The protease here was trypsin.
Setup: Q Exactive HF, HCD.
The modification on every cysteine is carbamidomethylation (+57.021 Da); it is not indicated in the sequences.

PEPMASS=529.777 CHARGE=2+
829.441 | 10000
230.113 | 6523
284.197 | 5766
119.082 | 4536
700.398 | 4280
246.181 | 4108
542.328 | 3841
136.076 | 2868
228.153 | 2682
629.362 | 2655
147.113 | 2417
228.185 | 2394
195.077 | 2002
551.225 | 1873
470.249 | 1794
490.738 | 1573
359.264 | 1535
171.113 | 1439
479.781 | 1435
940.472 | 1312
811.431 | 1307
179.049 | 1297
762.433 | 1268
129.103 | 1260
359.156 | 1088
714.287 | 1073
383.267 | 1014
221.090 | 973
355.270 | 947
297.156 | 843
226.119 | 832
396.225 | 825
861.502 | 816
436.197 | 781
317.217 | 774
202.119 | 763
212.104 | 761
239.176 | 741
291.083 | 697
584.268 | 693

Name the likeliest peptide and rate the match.
TQEASPQAVK - 0.99

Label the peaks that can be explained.
y8+ 829.44, b2+ 230.11, y7+ 700.40, y2+ 246.18, y5+ 542.33, y6+ 629.36, y1+ 147.11, y9-H2O++ 470.25, internal AV 171.11, y9-NH3+ 940.47, y8-H2O+ 811.43, y1-H2O+ 129.10, b3+ 359.16, internal PQA 297.16, internal PQ 226.12, internal PQAV 396.23, y3+ 317.22, a2+ 202.12, b2-H2O+ 212.10

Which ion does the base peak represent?
The peak at m/z 829.441 belongs to y8+, i.e. the last 8 residues (EASPQAVK), charge 1+.